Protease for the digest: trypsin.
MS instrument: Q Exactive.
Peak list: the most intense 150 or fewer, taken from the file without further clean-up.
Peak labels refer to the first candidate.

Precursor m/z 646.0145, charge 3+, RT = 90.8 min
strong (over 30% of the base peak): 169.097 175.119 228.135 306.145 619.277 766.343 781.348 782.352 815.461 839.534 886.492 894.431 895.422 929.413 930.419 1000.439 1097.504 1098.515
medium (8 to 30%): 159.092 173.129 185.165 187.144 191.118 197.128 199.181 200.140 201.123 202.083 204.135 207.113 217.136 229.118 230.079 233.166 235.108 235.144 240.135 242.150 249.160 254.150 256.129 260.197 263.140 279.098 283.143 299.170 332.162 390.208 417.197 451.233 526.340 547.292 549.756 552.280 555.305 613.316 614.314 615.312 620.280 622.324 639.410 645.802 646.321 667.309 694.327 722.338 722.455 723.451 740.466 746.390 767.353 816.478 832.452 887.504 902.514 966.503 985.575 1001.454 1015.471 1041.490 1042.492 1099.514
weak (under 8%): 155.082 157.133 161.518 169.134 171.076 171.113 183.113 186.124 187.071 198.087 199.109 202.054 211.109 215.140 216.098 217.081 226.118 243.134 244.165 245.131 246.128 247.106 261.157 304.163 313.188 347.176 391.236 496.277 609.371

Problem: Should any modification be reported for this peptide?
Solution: No, none.

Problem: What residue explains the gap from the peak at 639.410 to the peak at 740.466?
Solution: The residue matching the gap of 101.056 is threonine (T), residue mass 101.048.

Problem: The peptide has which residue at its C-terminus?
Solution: R, arginine.

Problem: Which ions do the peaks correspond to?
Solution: 175.119 = y1, 390.208 = y3, 619.277 = y5, 766.343 = y6, 929.413 = y7, 1000.439 = y8, 1097.504 = y9, 526.340 = b5, 639.410 = b6, 740.466 = b7, 839.534 = b8, 746.390 = y13-H2O(2+), 722.455 = b7-H2O, 299.170 = int QAV, 332.162 = int PAY, 620.280 = y5 M+1, 767.353 = y6 M+1, 930.419 = y7 M+1, 1098.515 = y9 M+1, 1099.514 = y9 M+2

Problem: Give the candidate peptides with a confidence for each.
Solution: VKQAVITVPAYFNDSQR
Posterior probability: 0.99